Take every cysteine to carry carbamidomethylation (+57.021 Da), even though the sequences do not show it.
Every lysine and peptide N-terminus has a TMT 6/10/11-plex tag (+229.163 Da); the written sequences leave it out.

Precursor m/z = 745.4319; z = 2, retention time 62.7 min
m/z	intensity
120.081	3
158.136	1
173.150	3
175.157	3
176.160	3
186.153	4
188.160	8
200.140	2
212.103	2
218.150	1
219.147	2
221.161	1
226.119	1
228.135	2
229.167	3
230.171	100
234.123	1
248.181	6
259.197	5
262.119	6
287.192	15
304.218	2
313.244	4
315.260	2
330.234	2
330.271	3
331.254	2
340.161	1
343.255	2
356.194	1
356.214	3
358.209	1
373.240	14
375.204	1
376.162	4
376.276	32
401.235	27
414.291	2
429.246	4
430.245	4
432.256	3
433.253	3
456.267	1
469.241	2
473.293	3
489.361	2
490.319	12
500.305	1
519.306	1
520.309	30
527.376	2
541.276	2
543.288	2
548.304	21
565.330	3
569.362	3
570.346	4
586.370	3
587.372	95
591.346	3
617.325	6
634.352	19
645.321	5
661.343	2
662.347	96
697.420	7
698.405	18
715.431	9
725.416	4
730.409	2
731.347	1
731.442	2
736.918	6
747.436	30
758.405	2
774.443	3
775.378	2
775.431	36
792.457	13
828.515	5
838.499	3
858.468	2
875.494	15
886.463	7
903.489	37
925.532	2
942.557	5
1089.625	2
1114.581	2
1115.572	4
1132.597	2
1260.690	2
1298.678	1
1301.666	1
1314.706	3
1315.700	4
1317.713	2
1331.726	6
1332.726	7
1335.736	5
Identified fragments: y1 = 376.276; y2 = 490.319; y3 = 587.372; y4 = 715.431; y5 = 828.515; y6 = 942.557; y7 = 1089.625; b1 = 287.192; b2 = 401.235; b3 = 548.304; b4 = 662.347; b5 = 775.431; b6 = 903.489; b8 = 1114.581; y2-NH3 = 473.293; y3-H2O = 569.362; y3-NH3 = 570.346; y4-H2O = 697.420; y4-NH3 = 698.405; y6-NH3 = 925.532; b4-NH3 = 645.321; b5-NH3 = 758.405; b6-NH3 = 886.463; a1 = 259.197; a2 = 373.240; a3 = 520.309; a4 = 634.352; a5 = 747.436; a6 = 875.494; p-NH3^2 = 736.918; int. NI-CO = 200.140; int. PN = 212.103; int. QP = 226.119; int. NI = 228.135; int. NF-CO = 234.123; int. NF = 262.119; int. QPN = 340.161; int. NIQ = 356.194; int. FNI = 375.204; int. NFN = 376.162; imm F = 120.081; intact tag = 230.171
Hits:
* GNFNIQPNK (99%)
Molecular formula: C61[13C]8H110N16[15N]2O18 | Intensity explained: 80% | Backbone bonds with an ion: 8 of 8 | Protein match: NADH-cytochrome b5 reductase 1 (Cyb5r1, Q9DB73) | Residues: 159-167 | Organism: Mus musculus

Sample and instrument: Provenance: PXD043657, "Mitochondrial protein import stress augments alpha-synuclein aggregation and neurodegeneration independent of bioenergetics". Sample organism: Mus musculus. Experimental condition: material: spinal cord, Triton X-100 insoluble fraction; extract: 0.5% Triton X-100 insoluble fraction. Peptides were generated by digestion with trypsin. Instrument for these spectra: Orbitrap Fusion Lumos.